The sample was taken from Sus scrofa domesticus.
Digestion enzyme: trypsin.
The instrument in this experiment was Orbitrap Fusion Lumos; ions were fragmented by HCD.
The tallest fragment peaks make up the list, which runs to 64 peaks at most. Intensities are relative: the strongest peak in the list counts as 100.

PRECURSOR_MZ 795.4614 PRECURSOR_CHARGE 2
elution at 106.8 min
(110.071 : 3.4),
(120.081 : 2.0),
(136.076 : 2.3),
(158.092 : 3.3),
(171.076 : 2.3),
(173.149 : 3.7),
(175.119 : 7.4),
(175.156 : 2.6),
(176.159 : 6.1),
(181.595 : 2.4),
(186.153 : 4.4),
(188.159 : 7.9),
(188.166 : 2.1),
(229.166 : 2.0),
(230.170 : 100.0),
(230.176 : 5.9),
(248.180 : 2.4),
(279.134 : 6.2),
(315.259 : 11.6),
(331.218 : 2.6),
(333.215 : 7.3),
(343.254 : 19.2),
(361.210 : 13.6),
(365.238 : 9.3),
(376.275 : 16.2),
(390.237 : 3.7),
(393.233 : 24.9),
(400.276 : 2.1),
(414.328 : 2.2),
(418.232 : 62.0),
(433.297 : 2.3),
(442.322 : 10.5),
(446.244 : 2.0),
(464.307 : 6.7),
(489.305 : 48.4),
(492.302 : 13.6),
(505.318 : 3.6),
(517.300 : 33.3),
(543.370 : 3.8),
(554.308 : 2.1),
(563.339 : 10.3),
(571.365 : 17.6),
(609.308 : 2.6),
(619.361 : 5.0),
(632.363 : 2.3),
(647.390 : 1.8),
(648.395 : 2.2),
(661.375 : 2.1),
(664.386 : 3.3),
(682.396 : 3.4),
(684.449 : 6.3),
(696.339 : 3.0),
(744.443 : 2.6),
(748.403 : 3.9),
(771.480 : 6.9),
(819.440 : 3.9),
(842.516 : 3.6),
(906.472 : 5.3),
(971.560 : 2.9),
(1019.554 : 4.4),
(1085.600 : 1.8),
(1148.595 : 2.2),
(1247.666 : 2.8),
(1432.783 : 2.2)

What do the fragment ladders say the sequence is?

Precursor (2+) at m/z 795.4614: neutral mass 1588.908 Da.

Beginning at water plus a proton (19.018), read the y ions from the C-terminus:
y1 376.275: +357.257 = K(+229.16)
y2 505.318: +129.043 = E
y3 619.361: +114.043 = N
y4 748.403: +129.042 = E
y5 819.440: +71.037 = A
y6 906.472: +87.032 = S
y7 1019.554: +113.082 = L/I
y8 1148.595: +129.041 = E
y9 1247.666: +99.071 = V
Mass difference, last y ion to MH+: 342.25 = L/I with the terminal +229.16

b ions: N-terminus first, starting mass one proton (1.007):
b1 343.254: +342.247 = L/I with the terminal +229.16
b2 442.322: +99.068 = V
b3 571.365: +129.043 = E
b4 684.449: +113.084 = L/I
b5 771.480: +87.031 = S
b6 842.516: +71.036 = A
b7 971.560: +129.044 = E
b8 1085.600: +114.040 = N
MH+ less water exceeds the last b ion by 486.30, corresponding to a gap, perhaps E + K(+229.16)

Assigned peptide [TMT6plex]-LVELSAENEK[TMT6plex], theoretical mass 1588.908 Da. These steps cannot tell L from I.

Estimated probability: 99%
Matched peaks: [(230.170, "whole tag"), (315.259, "a1"), (343.254, "b1"), (376.275, "y1"), (414.328, "a2"), (442.322, "b2"), (505.318, "y2"), (543.370, "a3"), (571.365, "b3"), (619.361, "y3"), (684.449, "b4"), (748.403, "y4"), (771.480, "b5"), (819.440, "y5"), (842.516, "b6"), (906.472, "y6"), (971.560, "b7"), (1019.554, "y7"), (1085.600, "b8"), (1148.595, "y8"), (1247.666, "y9")]